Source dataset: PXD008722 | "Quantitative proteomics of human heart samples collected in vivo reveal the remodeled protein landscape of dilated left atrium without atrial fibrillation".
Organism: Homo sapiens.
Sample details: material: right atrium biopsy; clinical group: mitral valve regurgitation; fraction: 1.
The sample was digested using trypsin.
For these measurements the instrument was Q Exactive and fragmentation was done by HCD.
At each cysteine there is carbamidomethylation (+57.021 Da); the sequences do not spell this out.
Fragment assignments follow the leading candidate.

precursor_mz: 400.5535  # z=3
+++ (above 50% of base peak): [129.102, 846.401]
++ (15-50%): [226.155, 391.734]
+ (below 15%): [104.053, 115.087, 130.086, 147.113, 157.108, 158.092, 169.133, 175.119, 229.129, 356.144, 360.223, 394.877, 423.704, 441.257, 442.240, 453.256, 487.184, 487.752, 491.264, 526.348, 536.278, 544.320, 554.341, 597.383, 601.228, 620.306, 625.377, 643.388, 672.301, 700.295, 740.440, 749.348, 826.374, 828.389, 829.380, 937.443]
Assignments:
| m/z | ion |
|---|---|
| 129.102 | y1-H2O |
| 846.401 | y7 |
| 226.155 | b2 |
| 423.704 | y7²⁺ |
| 536.278 | y9²⁺ |
| 130.086 | y1-NH3 |
| 147.113 | y1 |
| 620.306 | y5 |
| 700.295 | int. PEEMNV |
| 491.264 | y4 |
| 487.752 | y8²⁺ |
| 360.223 | y3 |
| 601.228 | int. PEEMN |
| 828.389 | y7-H2O |
| 394.877 | precursor-NH3³⁺ |
| 749.348 | y6 |
| 356.144 | int. PEE |
| 104.053 | Imm-M |
| 829.380 | y7-NH3 |
| 937.443 | b8-NH3 |
| 487.184 | int. PEEM |
Proposed peptides:
- KPKPEEMNVK, probability 0.99
Elemental formula: C52H90N14O16S
Calculated mass: 1198.6380 Da
Precursor mass error: +0.6 ppm
Explained intensity: 78%
Bonds covered: 8 of 9
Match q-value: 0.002
Source protein: Myosin light chain 4 (MYL4, P12829)
Location: 100-109
Neutral mass: 1198.639 Da